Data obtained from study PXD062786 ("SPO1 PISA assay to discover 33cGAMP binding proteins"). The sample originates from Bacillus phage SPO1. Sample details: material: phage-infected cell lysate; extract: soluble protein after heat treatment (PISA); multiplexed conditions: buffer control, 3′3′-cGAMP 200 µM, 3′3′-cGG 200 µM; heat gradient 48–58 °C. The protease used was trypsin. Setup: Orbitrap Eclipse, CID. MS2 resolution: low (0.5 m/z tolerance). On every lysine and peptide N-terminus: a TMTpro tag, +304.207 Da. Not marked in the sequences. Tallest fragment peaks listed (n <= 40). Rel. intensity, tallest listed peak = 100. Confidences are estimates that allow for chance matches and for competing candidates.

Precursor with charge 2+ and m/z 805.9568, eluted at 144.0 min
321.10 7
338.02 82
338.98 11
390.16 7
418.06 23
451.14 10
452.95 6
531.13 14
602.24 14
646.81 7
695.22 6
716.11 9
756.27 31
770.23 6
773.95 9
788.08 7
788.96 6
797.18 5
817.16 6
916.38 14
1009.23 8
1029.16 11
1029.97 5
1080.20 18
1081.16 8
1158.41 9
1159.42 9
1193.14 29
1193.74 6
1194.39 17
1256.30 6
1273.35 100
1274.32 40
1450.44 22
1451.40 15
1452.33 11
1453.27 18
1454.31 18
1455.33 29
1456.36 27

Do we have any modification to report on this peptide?
No, there is none to report.

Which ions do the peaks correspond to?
{"1273.35": "b9", "338.02": "y2", "1274.32": "b9 13C", "1193.14": "y10", "418.06": "b1", "1080.20": "y9", "916.38": "b6", "531.13": "b2", "602.24": "b3", "1158.41": "b8", "716.11": "b4", "1081.16": "y9 13C", "1009.23": "y8", "390.16": "a1", "321.10": "y2-NH3", "1256.30": "b9-NH3", "817.16": "b5", "695.22": "y5", "452.95": "y3"}

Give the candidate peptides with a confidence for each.
1. LLANTVIEDYR | secure, 99%

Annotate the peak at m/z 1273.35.
The peak at m/z 1273.35 comes from b9, that is, the first 9 residues (LLANTVIED), charge 1+.

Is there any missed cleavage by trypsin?
The peptide contains none.

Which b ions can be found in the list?
b1, b2, b3, b4, b5, b6, b8 and b9.